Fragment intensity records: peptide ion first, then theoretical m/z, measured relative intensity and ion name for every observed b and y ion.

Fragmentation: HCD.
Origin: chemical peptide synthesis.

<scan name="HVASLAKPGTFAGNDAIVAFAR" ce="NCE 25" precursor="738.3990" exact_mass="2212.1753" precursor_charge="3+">
<mz>237.135 290.166 308.172 395.204 464.262 508.288 555.309 563.330 579.325 590.827 619.338 676.414 707.420 733.873 747.451 753.889 769.392 817.936 825.934 853.455 862.478 909.997 953.513 989.031 1033.542 1038.565 1104.580 1251.648 1506.770</mz>
<i>44 3 3 2 5 2 5 8 5 8 3 3 3 6 6 18 5 6 6 7 3 3 16 100 8 21 6 3 12</i>
<ion>"b2" "b6^2+" "b3" "b4" "y4" "b5" "b11^2+" "y5" "b6" "b12^2+" "b13^2+" "y6" "b7" "b15^2+" "y7" "y15^2+" "b16^2+" "y16^2+" "b17^2+" "y17^2+" "y8" "y18^2+" "y19^2+" "y20^2+" "y10" "y21^2+" "y11" "y12" "y15"</ion>
</scan>

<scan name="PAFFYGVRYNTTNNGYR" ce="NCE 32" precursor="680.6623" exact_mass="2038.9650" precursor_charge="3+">
<mz>169.097 175.119 316.166 338.182 395.204 463.234 509.247 623.290 629.800 658.825 679.334 707.845 709.349 724.337 782.387 789.376 825.385 862.911 936.445 939.428 971.963 1102.491</mz>
<i>75 25 29 6 4 5 4 6 3 2 4 33 3 5 4 64 6 66 100 4 71 4</i>
<ion>"b2" "y1" "b3" "y2" "y3" "b4" "y4" "y5" "y10^2+" "b11^2+" "y11^2+" "y12^2+" "b12^2+" "y6" "b7" "y13^2+" "y7" "y14^2+" "y15^2+" "y8" "y16^2+" "y9"</ion>
</scan>

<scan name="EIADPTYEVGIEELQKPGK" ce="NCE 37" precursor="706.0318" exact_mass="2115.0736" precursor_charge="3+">
<mz>147.113 204.134 243.134 301.187 429.198 429.282 549.811 557.341 599.346 663.867 745.398 790.362 795.922 799.467 844.449 919.404 928.510 1018.473 1041.594 1098.615 1197.684 1326.726 1489.790</mz>
<i>8 16 28 100 15 42 3 16 5 3 5 2 4 19 11 4 30 4 9 47 21 11 5</i>
<ion>"y1" "y2" "b2" "y3" "b4" "y4" "y10^2+" "y5" "y11^2+" "y12^2+" "y13^2+" "b7" "y14^2+" "y7" "y15^2+" "b8" "y8" "b9" "y9" "y10" "y11" "y12" "y13"</ion>
</scan>

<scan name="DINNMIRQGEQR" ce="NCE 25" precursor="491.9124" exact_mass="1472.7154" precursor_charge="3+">
<mz>175.119 229.118 303.178 343.161 387.204 443.746 457.204 489.242 509.267 566.288 588.245 617.300 623.309</mz>
<i>1 7 4 1 5 8 1 1 5 14 1 1 100</i>
<ion>"y1" "b2" "y2" "b3" "y6^2+" "y7^2+" "b4" "y4" "y8^2+" "y9^2+" "b5" "y5" "y10^2+"</ion>
</scan>

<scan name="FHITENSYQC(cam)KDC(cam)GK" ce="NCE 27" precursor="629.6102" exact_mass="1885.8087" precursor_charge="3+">
<mz>147.113 204.134 285.135 364.165 384.162 398.219 415.196 448.192 479.192 496.727 499.266 529.723 573.239 607.287 628.309 630.261 640.772 694.782 742.352 745.306 762.333 767.317 801.848 829.384 842.348 870.377 870.859 895.376 992.447 1058.439 1120.506 1145.471 1259.514 1280.536 1388.557</mz>
<i>2 3 52 11 2 16 2 2 4 1 1 3 3 4 2 17 1 9 2 56 7 11 100 7 1 3 2 8 2 3 1 2 2 1 1</i>
<ion>"y1" "y2" "b2" "y3" "y6^2+" "b3" "b7^2+" "y7^2+" "y4" "b8^2+" "b4" "y8^2+" "y9^2+" "y5" "b5" "y10^2+" "b10^2+" "y11^2+" "b6" "y12^2+" "b12^2+" "y6" "y13^2+" "b7" "b13^2+" "y14^2+" "b14^2+" "y7" "b8" "y8" "b9" "y9" "y10" "b10" "y11"</ion>
</scan>

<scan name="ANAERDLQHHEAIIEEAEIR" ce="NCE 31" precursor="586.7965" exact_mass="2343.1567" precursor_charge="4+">
<mz>175.119 186.087 244.645 257.124 288.203 417.246 430.230 434.538 458.217 488.283 495.911 518.252 533.606 542.268 576.620 586.781 617.325 651.303 657.295 686.821 720.366 743.363 746.368 758.380 799.905 859.452 864.427 898.438 928.948 1035.497</mz>
<i>12 3 3 1 23 21 3 3 10 41 3 2 1 2 2 28 45 31 3 100 4 97 42 1 22 6 18 3 5 4</i>
<ion>"y1" "b2" "y4^2+" "b3" "y2" "y3" "y7^2+" "b11^3+" "b12^3+" "y4" "b13^3+" "b9^2+" "b14^3+" "b5" "b15^3+" "b10^2+" "y5" "b11^2+" "b6" "b12^2+" "y18^3+" "b13^2+" "y6" "y19^3+" "b14^2+" "y7" "b15^2+" "b8" "b16^2+" "b9"</ion>
</scan>

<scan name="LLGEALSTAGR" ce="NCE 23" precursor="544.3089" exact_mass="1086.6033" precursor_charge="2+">
<mz>175.119 227.175 232.140 284.197 302.674 303.178 338.193 402.714 404.225 413.239 431.225 484.277 487.767 491.257 597.361 604.341 675.378 684.393 785.440 804.421 856.477 861.442 913.499 974.527</mz>
<i>1 60 4 9 1 5 1 1 12 15 5 16 15 44 11 29 33 2 1 7 1 100 1 5</i>
<ion>"y1" "b2" "y2" "b3" "y6^2+" "y3" "y7^2+" "y8^2+" "y4" "b4" "y9^2+" "b5" "y10^2+" "y5" "b6" "y6" "y7" "b7" "b8" "y8" "b9" "y9" "b10" "y10"</ion>
</scan>

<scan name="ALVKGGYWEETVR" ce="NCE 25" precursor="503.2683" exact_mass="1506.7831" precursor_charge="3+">
<mz>175.119 185.128 188.121 252.642 274.187 284.197 317.164 345.203 375.235 410.203 412.292 438.242 469.313 491.735 502.764 504.278 526.335 548.757 567.285 612.804 617.809 633.320 662.338 689.398 718.880 819.400 875.477 982.463 1004.520 1039.484 1096.506 1133.563 1224.601</mz>
<i>17 29 1 1 9 4 3 1 40 11 1 8 1 1 8 100 4 1 1 17 1 81 77 53 6 7 24 1 5 1 6 1 1</i>
<ion>"y1" "b2" "y3^2+" "y4^2+" "y2" "b3" "y5^2+" "b7^2+" "y3" "y6^2+" "b4" "b8^2+" "b5" "y7^2+" "b9^2+" "y4" "b6" "y9^2+" "b10^2+" "y10^2+" "b11^2+" "y5" "y11^2+" "b7" "y12^2+" "y6" "b8" "y7" "b9" "y8" "y9" "b10" "y10"</ion>
</scan>

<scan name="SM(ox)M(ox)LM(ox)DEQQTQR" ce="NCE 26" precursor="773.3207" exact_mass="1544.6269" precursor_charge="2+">
<mz>175.119 235.075 303.178 382.110 404.225 495.194 526.227 532.284 582.769 642.230 656.287 660.342 729.805 757.257 789.385 886.299 904.412 1014.358 1051.447 1142.416 1164.531 1243.464 1311.567 1371.522</mz>
<i>53 93 52 97 100 52 3 67 4 33 87 62 18 18 38 11 76 10 71 10 43 4 30 4</i>
<ion>"y1" "b2" "y2" "b3" "y3" "b4" "y8^2+" "y4" "y9^2+" "b5" "y10^2+" "y5" "y11^2+" "b6" "y6" "b7" "y7" "b8" "y8" "b9" "y9" "b10" "y10" "b11"</ion>
</scan>

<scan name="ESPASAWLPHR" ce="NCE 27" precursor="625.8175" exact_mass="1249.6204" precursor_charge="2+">
<mz>175.119 217.082 312.178 314.135 354.701 385.172 390.219 409.231 433.735 469.254 472.204 517.780 522.315 543.241 561.296 708.394 729.320 779.431 842.404 866.463 937.500 1034.553 1076.516</mz>
<i>6 3 2 3 1 3 1 55 3 2 2 100 20 3 6 30 4 18 4 27 8 12 1</i>
<ion>"y1" "b2" "y2" "b3" "y5^2+" "b4" "y6^2+" "y3" "y7^2+" "y8^2+" "b5" "y9^2+" "y4" "b6" "y10^2+" "y5" "b7" "y6" "b8" "y7" "y8" "y9" "b10"</ion>
</scan>

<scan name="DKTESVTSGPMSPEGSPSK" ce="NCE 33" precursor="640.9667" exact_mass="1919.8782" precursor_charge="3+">
<mz>147.113 173.092 234.145 244.129 331.198 345.177 351.177 381.187 394.693 418.230 453.214 474.219 475.251 501.741 508.740 537.250 561.251 604.294 660.320 701.346 761.368 788.378 848.400 903.433 905.421 919.419 1016.472 1073.493 1133.514 1160.525 1220.546</mz>
<i>7 1 4 6 35 4 44 4 8 4 1 6 24 6 20 6 12 14 13 100 4 56 3 2 19 17 21 7 4 5 3</i>
<ion>"y1" "b3^2+" "y2" "b2" "y3" "b3" "y7^2+" "b7^2+" "y8^2+" "y4" "b9^2+" "b4" "y5" "b10^2+" "y10^2+" "y11^2+" "b5" "y6" "b6" "y7" "b7" "y8" "b8" "y18^2+" "b9" "y9" "y10" "y11" "b11" "y12" "b12"</ion>
</scan>

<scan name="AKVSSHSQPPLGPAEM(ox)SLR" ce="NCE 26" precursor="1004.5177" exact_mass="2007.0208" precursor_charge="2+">
<mz>175.119 610.331 697.363 819.403 825.421 855.417 876.424 904.952 922.474 1086.561 1132.611 1183.614 1311.673 1398.705</mz>
<i>3 13 12 4 100 9 16 10 4 6 6 95 6 6</i>
<ion>"y1" "b6" "b7" "y7" "b8" "y16^2+" "y8" "y17^2+" "b9" "y10" "b11" "y11" "y12" "y13"</ion>
</scan>

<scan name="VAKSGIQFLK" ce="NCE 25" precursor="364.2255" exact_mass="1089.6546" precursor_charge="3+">
<mz>147.113 171.113 260.197 268.166 342.706 386.240 407.265 443.261 460.782 496.300 535.324 556.345 684.404 705.429 792.461</mz>
<i>40 16 12 4 4 4 25 5 35 100 26 8 3 11 74</i>
<ion>"y1" "b2" "y2" "y4^2+" "b7^2+" "b4" "y3" "b5" "y8^2+" "y9^2+" "y4" "b6" "b7" "y6" "y7"</ion>
</scan>